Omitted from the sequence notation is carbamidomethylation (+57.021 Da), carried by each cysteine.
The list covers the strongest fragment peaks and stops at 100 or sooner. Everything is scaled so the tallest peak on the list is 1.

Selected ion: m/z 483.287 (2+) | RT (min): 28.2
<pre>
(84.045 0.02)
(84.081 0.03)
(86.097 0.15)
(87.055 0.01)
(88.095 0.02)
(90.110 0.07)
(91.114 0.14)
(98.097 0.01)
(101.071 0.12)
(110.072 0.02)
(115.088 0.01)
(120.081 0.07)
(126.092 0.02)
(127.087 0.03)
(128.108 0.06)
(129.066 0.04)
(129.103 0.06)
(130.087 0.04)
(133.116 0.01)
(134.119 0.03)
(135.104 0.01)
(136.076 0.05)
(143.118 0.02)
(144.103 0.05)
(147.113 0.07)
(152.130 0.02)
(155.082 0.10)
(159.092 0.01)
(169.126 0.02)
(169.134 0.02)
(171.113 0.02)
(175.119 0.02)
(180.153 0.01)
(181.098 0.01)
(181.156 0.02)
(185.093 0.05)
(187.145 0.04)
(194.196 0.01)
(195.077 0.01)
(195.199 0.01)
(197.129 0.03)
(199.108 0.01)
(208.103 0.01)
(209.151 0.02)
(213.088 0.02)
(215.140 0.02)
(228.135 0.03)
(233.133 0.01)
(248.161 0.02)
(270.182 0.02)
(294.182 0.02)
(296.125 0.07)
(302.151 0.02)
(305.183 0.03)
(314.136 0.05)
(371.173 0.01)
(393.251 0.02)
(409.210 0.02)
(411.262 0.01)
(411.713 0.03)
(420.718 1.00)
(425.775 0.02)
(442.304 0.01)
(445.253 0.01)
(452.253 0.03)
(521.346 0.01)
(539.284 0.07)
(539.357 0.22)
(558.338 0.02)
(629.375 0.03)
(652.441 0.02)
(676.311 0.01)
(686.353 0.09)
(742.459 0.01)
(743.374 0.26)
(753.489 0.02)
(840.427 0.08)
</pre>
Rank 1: DPTIPPVVK
Confidence in the match: high, 99%
PTMs: none
Theoretical neutral mass: 964.5593 Da
Intensity explained: 23%
Backbone bonds with an ion: 6 of 8
Residues the ladder does not order: P6-V8
Explained peaks: y1 147.11; y4 442.30; y5 539.36; y5(2+) 270.18; y6 652.44; y7 753.49; y8(2+) 425.78; b2 213.09; b3 314.14; y1-18 129.10; y1-17 130.09; b2-18 195.08; b3-18 296.13; b4-18 409.21; a2 185.09; int. PPV 294.18; int. PPVV 393.25; K-17 immonium 84.08; L/I immonium 86.10

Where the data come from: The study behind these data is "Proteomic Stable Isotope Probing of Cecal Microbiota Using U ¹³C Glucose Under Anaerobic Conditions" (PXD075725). The sample: organism: mouse cecal microbiota; treatment: 100% U-13C glucose labelling; medium: deoxygenated M9 medium with 0.3 g/L sodium thioglycolate; setting: anaerobic incubation. Digest: trypsin. Acquisition details: instrument Orbitrap Fusion Lumos, fragmentation HCD.